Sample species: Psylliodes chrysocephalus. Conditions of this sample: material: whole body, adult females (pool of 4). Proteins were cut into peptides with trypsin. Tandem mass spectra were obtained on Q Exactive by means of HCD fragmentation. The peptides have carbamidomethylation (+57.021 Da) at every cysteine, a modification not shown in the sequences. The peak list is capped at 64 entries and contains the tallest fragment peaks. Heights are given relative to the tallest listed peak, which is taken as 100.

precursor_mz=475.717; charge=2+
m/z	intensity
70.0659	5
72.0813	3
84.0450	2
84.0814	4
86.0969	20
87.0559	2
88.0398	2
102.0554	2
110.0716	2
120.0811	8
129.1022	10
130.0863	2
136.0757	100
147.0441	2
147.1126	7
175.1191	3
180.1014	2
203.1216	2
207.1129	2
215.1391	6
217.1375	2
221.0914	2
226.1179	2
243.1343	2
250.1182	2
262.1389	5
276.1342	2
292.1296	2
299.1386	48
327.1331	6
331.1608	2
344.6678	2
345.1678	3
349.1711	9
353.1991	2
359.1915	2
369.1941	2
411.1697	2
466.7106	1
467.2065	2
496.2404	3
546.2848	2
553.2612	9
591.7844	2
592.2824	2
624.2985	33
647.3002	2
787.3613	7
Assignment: YYAGFSDK - confident
PTMs: none | Molecular formula: C45H59N9O14 | Matched intensity: 77% | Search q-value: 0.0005 | Source protein: Aldehyde dehydrogenase domain-containing protein (PSYICH_LOCUS13986, A0A9P0GKG8) | Location: 144-151 | Organism: Psylliodes chrysocephalus | Observed mass: 949.419 Da | Stretches of unproven order: none
Fragment assignments:
ion	m/z
y1	147.1126
y2	262.1389
y3	349.1711
y4	496.2404
y5	553.2612
y6	624.2985
y7	787.3613
b2	327.1331
y1-H2O	129.1022
y1-NH3	130.0863
y3-H2O	331.1608
a2	299.1386
precursor-H2O²⁺	466.7106
precursor-NH3²⁺	467.2065
int AGF	276.1342
int YAG	292.1296
imm. K-NH3	84.0814
imm. D	88.0398
imm. F	120.0811
imm. Y	136.0757